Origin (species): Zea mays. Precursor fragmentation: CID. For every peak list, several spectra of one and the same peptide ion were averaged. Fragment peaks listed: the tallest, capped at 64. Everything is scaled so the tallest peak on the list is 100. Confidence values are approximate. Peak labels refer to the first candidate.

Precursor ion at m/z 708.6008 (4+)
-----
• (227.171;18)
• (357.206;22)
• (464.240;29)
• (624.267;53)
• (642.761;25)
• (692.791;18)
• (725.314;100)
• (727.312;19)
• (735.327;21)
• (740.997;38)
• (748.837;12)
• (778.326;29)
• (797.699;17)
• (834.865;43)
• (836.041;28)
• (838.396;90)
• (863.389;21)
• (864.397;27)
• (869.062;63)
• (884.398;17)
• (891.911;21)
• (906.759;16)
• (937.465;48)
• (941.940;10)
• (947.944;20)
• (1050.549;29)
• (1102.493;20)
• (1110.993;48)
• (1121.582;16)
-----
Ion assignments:
mz,ion
227.17,b2
464.24,y4
624.27,y5
725.31,y6
741.00,y19^3
797.70,y21^3
836.04,y22^3
838.40,y7
863.39,y15-17^2
869.06,y23^3
906.76,y24^3
937.47,y8
947.94,b17^2
1050.55,y9
1110.99,y19^2
1121.58,y10
Putative peptide: LLVDGIPHEDHMN[+0.9840]HTALVLTC[+57.0215]TSTR
How sure: secure
Modified residues: deamidation on N13 and carbamidomethylation on C21
Elemental formula: C120H195N35O40S2
Explained intensity: 69%